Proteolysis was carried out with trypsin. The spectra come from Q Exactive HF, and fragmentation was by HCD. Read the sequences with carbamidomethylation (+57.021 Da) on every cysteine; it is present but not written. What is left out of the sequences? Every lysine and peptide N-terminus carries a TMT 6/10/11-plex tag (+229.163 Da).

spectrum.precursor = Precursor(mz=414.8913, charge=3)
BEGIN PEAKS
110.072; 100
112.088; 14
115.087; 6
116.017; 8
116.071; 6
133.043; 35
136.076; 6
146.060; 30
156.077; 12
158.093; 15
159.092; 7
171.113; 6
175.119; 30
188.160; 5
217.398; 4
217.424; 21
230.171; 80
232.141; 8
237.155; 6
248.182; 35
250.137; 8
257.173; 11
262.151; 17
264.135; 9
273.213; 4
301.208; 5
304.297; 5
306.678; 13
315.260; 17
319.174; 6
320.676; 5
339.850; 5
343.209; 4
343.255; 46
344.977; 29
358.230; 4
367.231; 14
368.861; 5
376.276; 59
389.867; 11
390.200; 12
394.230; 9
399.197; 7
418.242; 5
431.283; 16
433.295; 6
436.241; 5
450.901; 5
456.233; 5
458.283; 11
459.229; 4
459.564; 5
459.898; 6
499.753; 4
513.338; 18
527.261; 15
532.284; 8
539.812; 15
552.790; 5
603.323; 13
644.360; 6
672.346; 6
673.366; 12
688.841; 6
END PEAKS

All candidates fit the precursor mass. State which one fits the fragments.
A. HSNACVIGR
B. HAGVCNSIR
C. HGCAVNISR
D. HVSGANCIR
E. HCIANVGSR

Answer: E (HCIANVGSR).

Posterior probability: 99%
What each peak is: 110.07 is imm. H, 112.09 is imm. R-NH3, 133.04 is imm. C(cam), 158.09 is y1-NH3, 175.12 is y1, 230.17 is intact tag, 262.15 is y2, 264.14 is b2 2+, 319.17 is y3, 320.68 is b3 2+, 367.23 is b1, 418.24 is y4, 527.26 is b2, 532.28 is y5, 603.32 is y6